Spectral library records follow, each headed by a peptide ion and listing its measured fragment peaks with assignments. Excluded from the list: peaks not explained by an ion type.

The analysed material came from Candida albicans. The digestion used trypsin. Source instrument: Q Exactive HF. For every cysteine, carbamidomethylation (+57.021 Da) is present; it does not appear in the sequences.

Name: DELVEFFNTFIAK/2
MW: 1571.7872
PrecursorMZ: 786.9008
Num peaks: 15
120.081 9 Imm-F
129.102 11 y1-H2O+
185.165 11 int(LV-CO)
213.159 9 int(LV)
217.081 20 a2+
218.150 13 y2+
245.076 100 b2+
358.160 61 b3+
478.301 10 y4+
510.235 8 int(FFNT)
693.390 10 y6+
840.459 16 y7+
987.526 29 y8+
1116.572 66 y9+
1215.636 23 y10+
Assignment confidence: 99%

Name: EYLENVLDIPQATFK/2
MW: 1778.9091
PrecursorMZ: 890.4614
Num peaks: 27
129.102 14 y1-H2O+
136.076 10 Imm-Y
226.118 7 int(PQ)
243.134 12 int(LE)
244.092 8 int(EN)
265.118 24 a2+
293.113 29 b2+
294.181 8 y2+
297.156 8 int(PQA)
343.161 8 int(ENV)
357.175 16 int(LEN)
388.186 14 b3-H2O+
395.229 8 y3+
406.196 9 b3+
466.265 7 y4+
691.376 100 y6+
730.339 18 b6-H2O+
731.330 9 b6-NH3+
748.348 11 b6+
804.461 28 y7+
919.487 37 y8+
1032.570 74 y9+
1131.638 13 y10+
1245.686 14 y11+
1246.683 19 y11+ isotope
1374.722 8 y12+
1375.730 11 y12+ isotope
Assignment confidence: 99%

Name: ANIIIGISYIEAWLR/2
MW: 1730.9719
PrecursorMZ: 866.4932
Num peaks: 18
136.076 7 Imm-Y
175.119 10 y1+
186.087 46 b2+
227.176 6 int(II)
271.176 12 a3+
299.171 66 b3+
384.260 14 a4+
412.255 27 b4+
545.318 9 y4+
582.360 11 b6+
674.359 8 y5+
787.444 13 y6+
950.515 15 y7+
1037.539 47 y8+
1150.623 13 y9+
1207.644 100 y10+
1320.728 60 y11+
1433.802 18 y12+
Assignment confidence: 99%

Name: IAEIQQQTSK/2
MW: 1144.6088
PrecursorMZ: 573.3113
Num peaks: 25
129.102 19 y1-H2O+
147.113 10 y1+
157.134 50 a2+
185.128 80 b2+
201.087 10 int(AE)
234.145 14 y2+
242.150 9 int(IQ)
257.124 7 int(QQ)
286.177 7 a3+
314.171 54 b3+
335.191 19 y3+
399.260 6 a4+
416.731 8 y7++
427.255 8 b4+
445.240 8 y4-H2O+
463.250 22 y4+
591.308 37 y5+
701.356 16 y6-H2O+
702.341 23 y6-NH3+
719.367 69 y6+
832.452 59 y7+
943.483 14 y8-H2O+
944.468 7 y8-NH3+
961.493 100 y8+
1032.530 75 y9+
Assignment confidence: 99%

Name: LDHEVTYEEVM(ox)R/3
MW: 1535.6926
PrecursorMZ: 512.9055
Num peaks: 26
136.076 100 Imm-Y
175.119 18 y1+
237.124 10 int(TY-CO)
258.157 10 y2-CH4SO+
265.118 20 int(TY)
267.109 7 int(HE)
293.113 11 int(YE)
322.155 13 y2+
348.169 7 b6++
357.224 21 y3-CH4SO+
366.177 13 b3+
421.223 32 y3+
467.226 10 a4+
486.267 39 y4-CH4SO+
495.219 27 b4+
550.265 46 y4+
594.289 29 b5+
615.310 36 y5-CH4SO+
661.297 19 y5-H2O+
677.325 32 b6-H2O+
679.307 47 y5+
695.336 32 b6+
778.373 11 y6-CH4SO+
840.390 13 b7-H2O+
842.372 9 y6+
858.398 10 b7+
Assignment confidence: 99%